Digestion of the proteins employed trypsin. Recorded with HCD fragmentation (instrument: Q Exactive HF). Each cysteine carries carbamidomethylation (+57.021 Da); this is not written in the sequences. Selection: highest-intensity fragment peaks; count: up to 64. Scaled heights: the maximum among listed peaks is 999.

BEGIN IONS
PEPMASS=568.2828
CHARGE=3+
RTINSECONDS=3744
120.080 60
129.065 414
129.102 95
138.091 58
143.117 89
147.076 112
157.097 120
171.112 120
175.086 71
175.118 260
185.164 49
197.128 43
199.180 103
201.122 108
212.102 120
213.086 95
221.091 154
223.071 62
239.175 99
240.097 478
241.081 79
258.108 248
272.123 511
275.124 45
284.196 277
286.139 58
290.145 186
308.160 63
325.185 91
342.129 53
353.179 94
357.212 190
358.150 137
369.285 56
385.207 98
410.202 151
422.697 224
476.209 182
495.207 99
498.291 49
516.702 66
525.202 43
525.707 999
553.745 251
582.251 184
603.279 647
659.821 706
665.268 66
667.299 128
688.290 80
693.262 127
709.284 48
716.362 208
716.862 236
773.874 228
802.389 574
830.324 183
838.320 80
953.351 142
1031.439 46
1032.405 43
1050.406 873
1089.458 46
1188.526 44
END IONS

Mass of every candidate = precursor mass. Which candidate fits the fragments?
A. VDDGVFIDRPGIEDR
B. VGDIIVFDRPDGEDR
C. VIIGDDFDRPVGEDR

B

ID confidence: confident
Fragment annotation:
120.080 → F immonium
129.102 → a2
157.097 → b2
175.118 → y1
272.123 → b3
286.139 → internal GDI
290.145 → y2
357.212 → a4
385.207 → b4
422.697 → y7²⁺
476.209 → y4
498.291 → b5
553.745 → y9²⁺
603.279 → y10²⁺
659.821 → y11²⁺
688.290 → y6
716.362 → y12²⁺
716.862 → y12²⁺+i
773.874 → y13²⁺
802.389 → y14²⁺
1089.458 → y9-NH3
1188.526 → y10-NH3